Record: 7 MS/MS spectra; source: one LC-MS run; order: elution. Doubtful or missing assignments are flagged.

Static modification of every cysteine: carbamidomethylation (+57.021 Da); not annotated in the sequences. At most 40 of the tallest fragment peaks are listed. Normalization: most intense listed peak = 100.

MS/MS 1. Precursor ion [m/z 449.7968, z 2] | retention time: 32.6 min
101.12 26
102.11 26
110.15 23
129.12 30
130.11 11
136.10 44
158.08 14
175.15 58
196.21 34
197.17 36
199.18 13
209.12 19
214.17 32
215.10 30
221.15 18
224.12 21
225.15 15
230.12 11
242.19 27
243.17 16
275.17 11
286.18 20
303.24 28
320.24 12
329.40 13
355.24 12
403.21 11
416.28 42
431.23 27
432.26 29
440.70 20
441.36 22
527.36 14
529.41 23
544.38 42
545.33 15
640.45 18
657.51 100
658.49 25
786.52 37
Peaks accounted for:
* 175.15 = y(1)
* 303.24 = y(2)
* 416.28 = y(3)
* 544.38 = y(4)
* 657.51 = y(5)
* 329.40 = y(5)^2
* 242.19 = b(2)
* 355.24 = b(3)
* 158.08 = y(1)-17
* 286.18 = y(2)-17
* 527.36 = y(4)-17
* 640.45 = y(5)-17
* 224.12 = b(2)-18
* 101.12 = a(1)
* 214.17 = a(2)
* 440.70 = prec-18^2
* 545.33 = y(4) isotope
* 658.49 = y(5) isotope
Candidate: QLLQLKR, very likely
Formula: C40H75N13O10; Matched intensity: 51%; Species: Trypanosoma brucei; Precursor neutral mass: 897.579 Da

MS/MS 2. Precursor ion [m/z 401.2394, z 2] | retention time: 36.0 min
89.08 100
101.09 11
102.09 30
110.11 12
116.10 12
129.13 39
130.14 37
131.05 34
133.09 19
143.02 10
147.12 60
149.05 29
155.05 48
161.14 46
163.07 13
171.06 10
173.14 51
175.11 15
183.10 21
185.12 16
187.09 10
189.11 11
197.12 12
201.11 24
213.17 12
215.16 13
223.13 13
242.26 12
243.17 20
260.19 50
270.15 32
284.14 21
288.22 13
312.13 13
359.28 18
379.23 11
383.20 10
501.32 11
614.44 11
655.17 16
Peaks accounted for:
* 147.12 = y(1)
* 260.19 = y(2)
* 359.28 = y(3)
* 201.11 = b(2)
* 129.13 = y(1)-18
* 242.26 = y(2)-18
* 243.17 = y(2)-17
* 183.10 = b(2)-18
* 312.13 = b(3)-18
* 102.09 = a(1)
* 173.14 = a(2)
Candidate: EAELVLK, very likely
Formula: C36H64N8O12; Matched intensity: 36%; Species: Trypanosoma brucei; Precursor neutral mass: 800.464 Da

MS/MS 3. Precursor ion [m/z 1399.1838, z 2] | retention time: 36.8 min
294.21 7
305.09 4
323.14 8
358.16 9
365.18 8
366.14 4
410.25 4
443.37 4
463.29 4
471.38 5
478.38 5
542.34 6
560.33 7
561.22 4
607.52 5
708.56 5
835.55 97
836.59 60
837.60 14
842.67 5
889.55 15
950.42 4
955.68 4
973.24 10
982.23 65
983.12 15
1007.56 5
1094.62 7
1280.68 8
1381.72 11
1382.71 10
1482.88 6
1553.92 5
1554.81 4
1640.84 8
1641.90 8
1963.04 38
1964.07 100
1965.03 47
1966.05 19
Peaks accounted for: none made
Candidate: unassigned
Precursor neutral mass: 2796.353 Da

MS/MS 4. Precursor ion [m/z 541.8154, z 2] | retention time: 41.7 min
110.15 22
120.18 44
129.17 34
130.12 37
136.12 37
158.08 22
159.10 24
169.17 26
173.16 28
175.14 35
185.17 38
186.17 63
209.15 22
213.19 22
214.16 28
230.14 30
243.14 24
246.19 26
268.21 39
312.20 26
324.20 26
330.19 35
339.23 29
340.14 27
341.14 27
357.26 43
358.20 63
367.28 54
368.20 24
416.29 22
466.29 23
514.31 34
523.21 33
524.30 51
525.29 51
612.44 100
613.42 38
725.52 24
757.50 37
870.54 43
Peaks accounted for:
* 246.19 = y(2)
* 416.29 = y(4)
* 612.44 = y(6)
* 725.52 = y(7)
* 230.14 = b(2)
* 358.20 = b(3)
* 129.17 = y(1)-18
* 213.19 = b(2)-17
* 330.19 = a(3)
* 613.42 = y(6) isotope
Candidate: NDQLPVAVVK, very likely
Formula: C48H83N13O15; Matched intensity: 28%; Species: Trypanosoma brucei; Precursor neutral mass: 1081.616 Da

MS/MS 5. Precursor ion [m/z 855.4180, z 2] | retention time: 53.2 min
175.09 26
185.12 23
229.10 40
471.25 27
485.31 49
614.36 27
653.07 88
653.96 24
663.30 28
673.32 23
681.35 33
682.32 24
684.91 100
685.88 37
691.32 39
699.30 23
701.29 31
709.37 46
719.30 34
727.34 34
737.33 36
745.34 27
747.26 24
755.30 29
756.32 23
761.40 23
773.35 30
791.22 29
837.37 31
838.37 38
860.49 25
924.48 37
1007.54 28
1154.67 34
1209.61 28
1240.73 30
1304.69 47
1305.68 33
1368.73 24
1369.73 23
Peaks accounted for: none made
Candidate: not identified
Precursor neutral mass: 1708.821 Da

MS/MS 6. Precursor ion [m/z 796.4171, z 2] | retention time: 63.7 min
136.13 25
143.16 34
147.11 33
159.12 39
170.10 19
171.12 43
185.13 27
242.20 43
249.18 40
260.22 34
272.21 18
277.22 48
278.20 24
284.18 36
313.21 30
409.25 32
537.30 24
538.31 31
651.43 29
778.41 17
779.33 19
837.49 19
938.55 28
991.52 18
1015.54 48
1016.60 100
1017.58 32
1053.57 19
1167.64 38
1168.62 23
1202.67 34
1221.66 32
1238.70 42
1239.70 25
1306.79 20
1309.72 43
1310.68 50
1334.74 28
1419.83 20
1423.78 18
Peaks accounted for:
* 147.11 = y(1)
* 538.31 = y(4)
* 837.49 = y(7)
* 938.55 = y(8)
* 1053.57 = y(9)
* 260.22 = y(2)-18
* 170.10 = b(2)-17
* 159.12 = a(2)
Candidate: GERVPDTLVSM[+15.9949]IMK, likely
Precursor neutral mass: 1590.820 Da

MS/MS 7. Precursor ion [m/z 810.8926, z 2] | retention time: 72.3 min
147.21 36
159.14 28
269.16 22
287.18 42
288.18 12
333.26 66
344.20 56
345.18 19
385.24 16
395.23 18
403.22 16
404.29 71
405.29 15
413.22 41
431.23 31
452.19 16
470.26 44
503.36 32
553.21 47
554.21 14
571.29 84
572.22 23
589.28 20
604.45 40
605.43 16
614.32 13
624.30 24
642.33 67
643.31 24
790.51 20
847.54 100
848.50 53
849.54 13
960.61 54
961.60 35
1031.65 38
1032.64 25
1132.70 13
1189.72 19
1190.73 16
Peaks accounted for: none made
Candidate: unknown
Precursor neutral mass: 1619.771 Da

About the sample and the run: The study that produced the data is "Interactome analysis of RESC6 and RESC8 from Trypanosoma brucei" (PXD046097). Organism(s): Trypanosoma brucei. Sample details: strain: procyclic form 29-13; material: mitochondrial extract; extract: streptavidin pulldown of biotinylated proteins; genotype: RESC8-TurboID, RESC14 RNAi. The digestion used trypsin. How were the spectra acquired? On Orbitrap Fusion Lumos, using HCD. Fragment m/z values are accurate only to about 0.5.